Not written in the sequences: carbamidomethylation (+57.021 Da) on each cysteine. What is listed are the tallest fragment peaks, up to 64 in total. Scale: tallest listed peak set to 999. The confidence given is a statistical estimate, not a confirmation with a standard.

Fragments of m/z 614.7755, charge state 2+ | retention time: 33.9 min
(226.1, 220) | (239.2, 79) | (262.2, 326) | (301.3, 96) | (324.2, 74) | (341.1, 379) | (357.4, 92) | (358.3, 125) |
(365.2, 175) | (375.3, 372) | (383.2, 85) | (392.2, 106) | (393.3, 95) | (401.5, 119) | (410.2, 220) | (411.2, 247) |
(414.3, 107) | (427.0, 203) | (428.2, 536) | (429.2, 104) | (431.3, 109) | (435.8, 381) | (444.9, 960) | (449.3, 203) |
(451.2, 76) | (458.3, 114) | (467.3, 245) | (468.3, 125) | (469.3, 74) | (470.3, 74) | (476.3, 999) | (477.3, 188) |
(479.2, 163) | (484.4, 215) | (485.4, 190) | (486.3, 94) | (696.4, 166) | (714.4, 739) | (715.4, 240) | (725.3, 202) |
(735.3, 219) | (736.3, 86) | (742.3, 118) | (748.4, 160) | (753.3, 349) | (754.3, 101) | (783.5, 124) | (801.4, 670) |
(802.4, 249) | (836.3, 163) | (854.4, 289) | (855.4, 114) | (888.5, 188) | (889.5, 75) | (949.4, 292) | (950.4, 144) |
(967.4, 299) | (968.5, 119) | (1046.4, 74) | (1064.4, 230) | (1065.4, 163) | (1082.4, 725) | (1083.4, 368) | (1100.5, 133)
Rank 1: [Gln->pyro-Glu]-QNDSSTHTLDK (0.99)
PTMs: cyclisation to pyroglutamate on the N-terminus
Formula: C49H77N15O22
Theoretical neutral mass: 1227.5368 Da
Precursor error: -0.3 ppm
Backbone bonds with an ion: 8 of 10
From protein: Lipoprotein (Bd1981, Q6MLM6)
Residues: 33-43
Species: Bdellovibrio bacteriovorus
Observed mass: 1227.536 Da
Order not fixed by the main ion series: Q1-N2, T6-H7
Peak annotations:
* 226.1 = b2
* 262.2 = y2
* 324.2 = b3-NH3
* 341.1 = b3
* 375.3 = y3
* 401.5 = y7(2+)
* 410.2 = b4-H2O
* 411.2 = b4-NH3
* 428.2 = b4
* 429.2 = b4+i
* 444.9 = y8(2+)
* 458.3 = y4-H2O
* 476.3 = y4
* 477.3 = y4+i
* 696.4 = y6-H2O
* 714.4 = y6
* 715.4 = y6+i
* 725.3 = a7
* 735.3 = b7-H2O
* 753.3 = b7
* 754.3 = b7+i
* 783.5 = y7-H2O
* 801.4 = y7
* 802.4 = y7+i
* 836.3 = b8-H2O
* 854.4 = b8
* 855.4 = b8+i
* 888.5 = y8
* 889.5 = y8+i
* 949.4 = b9-H2O
* 967.4 = b9
* 968.5 = b9+i
* 1064.4 = b10-H2O
* 1082.4 = b10
* 1083.4 = b10+i
* 1100.5 = y10-NH3

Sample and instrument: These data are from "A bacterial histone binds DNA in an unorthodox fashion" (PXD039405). Digestion of the proteins employed trypsin. The fragments were produced by CID. The fragment scans are low resolution (about ±0.5 m/z).